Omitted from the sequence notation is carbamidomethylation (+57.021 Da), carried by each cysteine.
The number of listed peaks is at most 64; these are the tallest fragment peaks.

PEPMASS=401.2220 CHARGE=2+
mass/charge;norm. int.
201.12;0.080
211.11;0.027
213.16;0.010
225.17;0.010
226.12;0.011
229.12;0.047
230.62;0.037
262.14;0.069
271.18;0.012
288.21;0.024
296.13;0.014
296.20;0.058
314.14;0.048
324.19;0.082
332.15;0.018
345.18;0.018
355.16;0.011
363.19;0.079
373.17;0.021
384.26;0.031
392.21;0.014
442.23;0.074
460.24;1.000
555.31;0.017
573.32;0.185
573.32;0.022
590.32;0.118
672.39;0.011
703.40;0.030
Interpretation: EVIPTDK, probability 99%
Modified residues: none
Formula: C35H60N8O13
Calculated mass: 800.4280 Da
Error: +1.8 ppm
Explained intensity: 76%
Cleavages seen: 5 of 6
Observed mass: 800.429 Da
Residues the ladder does not order: D6-K7
Fragment matches:
a2	201.12
b2-H2O	211.11
internal VI	213.16
b2	229.12
y4++	230.62
y2	262.14
internal PTD-H2O	296.13
internal PTD	314.14
b3-H2O	324.19
y3-H2O	345.18
y3	363.19
precursor-H2O++	392.21
y4-H2O	442.23
y4	460.24
y5-H2O	555.31
y5	573.32
y6	672.39

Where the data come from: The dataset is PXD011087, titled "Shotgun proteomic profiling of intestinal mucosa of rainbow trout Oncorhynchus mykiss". The material is from Oncorhynchus mykiss. Sample conditions: material: posterior intestinal mucosa; treatment: Yersinia ruckeri biotype 2 (A7959-11) bath exposure; time: 3 days post exposure; extract: FASP tryptic digest. Enzyme: trypsin. The instrument in this experiment was TripleTOF 5600.